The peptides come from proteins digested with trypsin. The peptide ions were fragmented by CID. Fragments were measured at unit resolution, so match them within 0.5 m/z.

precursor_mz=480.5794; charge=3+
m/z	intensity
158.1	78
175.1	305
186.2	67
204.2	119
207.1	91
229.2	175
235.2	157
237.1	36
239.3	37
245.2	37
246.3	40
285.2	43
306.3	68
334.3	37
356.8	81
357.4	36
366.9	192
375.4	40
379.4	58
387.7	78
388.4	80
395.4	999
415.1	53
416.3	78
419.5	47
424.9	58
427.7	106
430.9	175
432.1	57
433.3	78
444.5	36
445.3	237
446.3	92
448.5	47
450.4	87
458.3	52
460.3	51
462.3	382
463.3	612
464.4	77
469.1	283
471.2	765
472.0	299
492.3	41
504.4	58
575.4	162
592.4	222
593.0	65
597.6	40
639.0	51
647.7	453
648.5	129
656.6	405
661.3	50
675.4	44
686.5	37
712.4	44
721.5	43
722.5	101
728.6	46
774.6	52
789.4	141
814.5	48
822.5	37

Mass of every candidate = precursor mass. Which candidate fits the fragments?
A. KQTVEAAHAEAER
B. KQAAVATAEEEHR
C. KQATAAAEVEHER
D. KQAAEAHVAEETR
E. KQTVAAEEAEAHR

(A)
Matched b and y ions stand at 14 for A, 5 for B, 5 for C, 3 for D and 9 for E.

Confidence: high
Assigned peaks:
y1 175.1
a2 or b4++ 229.2
y6++ 356.8
y11+++ 395.4
y8++ 427.7
b8++ 433.3
b9++ 469.1
y9++ 492.3
y4 504.4
y5 575.4
y11++ 592.4
y12++ 656.6
y6 712.4